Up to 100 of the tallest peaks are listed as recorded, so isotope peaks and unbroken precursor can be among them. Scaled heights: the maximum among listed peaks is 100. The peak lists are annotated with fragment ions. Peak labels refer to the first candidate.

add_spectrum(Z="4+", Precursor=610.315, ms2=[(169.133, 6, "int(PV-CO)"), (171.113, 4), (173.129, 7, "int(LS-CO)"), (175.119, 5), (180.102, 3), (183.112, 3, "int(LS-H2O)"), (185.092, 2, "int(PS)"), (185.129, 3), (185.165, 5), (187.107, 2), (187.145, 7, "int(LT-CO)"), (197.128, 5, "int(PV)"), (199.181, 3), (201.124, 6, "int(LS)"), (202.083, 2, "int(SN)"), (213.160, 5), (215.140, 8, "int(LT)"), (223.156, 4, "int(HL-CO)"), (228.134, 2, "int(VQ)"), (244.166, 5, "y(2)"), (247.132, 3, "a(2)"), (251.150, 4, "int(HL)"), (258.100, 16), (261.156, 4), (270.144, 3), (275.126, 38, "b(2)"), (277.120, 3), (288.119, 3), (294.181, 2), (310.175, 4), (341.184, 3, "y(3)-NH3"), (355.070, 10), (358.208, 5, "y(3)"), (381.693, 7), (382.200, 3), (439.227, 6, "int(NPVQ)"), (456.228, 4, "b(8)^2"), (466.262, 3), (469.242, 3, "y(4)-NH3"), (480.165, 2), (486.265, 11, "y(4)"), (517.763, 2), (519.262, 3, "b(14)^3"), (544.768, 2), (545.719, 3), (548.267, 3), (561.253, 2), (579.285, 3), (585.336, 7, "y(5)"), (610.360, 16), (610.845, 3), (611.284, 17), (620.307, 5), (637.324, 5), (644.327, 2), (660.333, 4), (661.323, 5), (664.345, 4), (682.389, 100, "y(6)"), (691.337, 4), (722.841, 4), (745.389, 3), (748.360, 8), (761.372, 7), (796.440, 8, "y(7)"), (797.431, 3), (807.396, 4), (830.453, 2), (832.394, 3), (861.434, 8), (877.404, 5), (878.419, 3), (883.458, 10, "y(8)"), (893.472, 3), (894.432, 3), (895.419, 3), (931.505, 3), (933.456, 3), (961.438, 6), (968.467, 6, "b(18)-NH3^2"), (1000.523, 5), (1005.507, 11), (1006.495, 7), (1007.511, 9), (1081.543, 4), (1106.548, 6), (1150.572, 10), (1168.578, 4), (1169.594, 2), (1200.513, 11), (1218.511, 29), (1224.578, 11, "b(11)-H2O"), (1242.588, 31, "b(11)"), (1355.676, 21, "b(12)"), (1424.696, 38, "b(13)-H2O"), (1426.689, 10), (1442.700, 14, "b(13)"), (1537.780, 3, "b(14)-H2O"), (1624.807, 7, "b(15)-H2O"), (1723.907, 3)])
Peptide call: HHPSTTHLTTELSLSNPVQNPK
How sure: 0.99
Modifications: none | Formula: C105H168N32O35 | Calculated mass: 2437.2350 Da | Matched intensity: 53% | Protein: Si:dkey-151j17.4 (lgals4, A0A0R4II06) | Taxon: Danio rerio | Precursor neutral mass: 2437.231 Da | Stretches of unproven order: P3-L8, T9-E11, P21-K22

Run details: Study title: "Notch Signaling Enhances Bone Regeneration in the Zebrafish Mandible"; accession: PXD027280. organism=Danio rerio. Recorded for this sample: material: regenerating mandible tissue. Protease: trypsin. The mass spectrometer used for acquisition was Q Exactive HF. Note that fragments of known charge are reported as if singly charged.